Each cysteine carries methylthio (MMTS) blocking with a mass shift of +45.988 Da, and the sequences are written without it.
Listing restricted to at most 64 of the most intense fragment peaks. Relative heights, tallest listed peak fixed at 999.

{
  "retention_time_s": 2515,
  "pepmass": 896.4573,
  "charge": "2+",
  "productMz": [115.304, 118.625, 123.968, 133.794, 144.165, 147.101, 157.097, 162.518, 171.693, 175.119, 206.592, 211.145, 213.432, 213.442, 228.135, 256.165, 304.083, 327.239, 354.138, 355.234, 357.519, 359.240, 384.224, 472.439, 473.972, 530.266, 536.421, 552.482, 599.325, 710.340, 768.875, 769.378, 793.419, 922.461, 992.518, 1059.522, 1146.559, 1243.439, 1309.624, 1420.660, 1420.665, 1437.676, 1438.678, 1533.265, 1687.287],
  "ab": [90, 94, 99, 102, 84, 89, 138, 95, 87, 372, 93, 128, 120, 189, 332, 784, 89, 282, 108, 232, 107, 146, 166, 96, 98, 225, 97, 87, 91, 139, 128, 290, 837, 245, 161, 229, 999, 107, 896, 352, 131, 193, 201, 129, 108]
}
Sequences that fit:
* VGVVQYSHEGTFEAIR (near certain)
Formula: C80H122N22O25; Theoretical neutral mass: 1790.8951 Da; Error: +2.7 ppm; Share of listed intensity explained: 71%; Protein match: Collagen alpha-2(VI) chain (Col6a2, Q02788)
Fragment assignments:
y1 175.12
y3 359.24
y7 793.42
y8 922.46
y9 1059.52
y9^2 530.27
y10 1146.56
y11 1309.62
y12 1437.68
y13^2 768.88
b2 157.10
b3 256.17
b4 355.23
y12-NH3 1420.66
y12-H2O^2 710.34
a4 327.24
int(VQ) 228.14
int(SHE) 354.14
int(GVVQ) 384.22
y12 M+1 1438.68

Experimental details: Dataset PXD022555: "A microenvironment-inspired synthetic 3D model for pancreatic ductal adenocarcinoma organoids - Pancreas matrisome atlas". The material is from Mus musculus. ECM proteins solubilised in urea/SDS, reduced (TCEP), alkylated (MMTS), deglycosylated (PNGaseF), S-Trap trypsin digestion, C18 desalting; nano-LC C18 70 min gradient, Q Exactive HF-X data-dependent MS2, label-free quantification, repeated injections. The sample was digested using trypsin. Measurements were performed with Q Exactive HF-X as the instrument.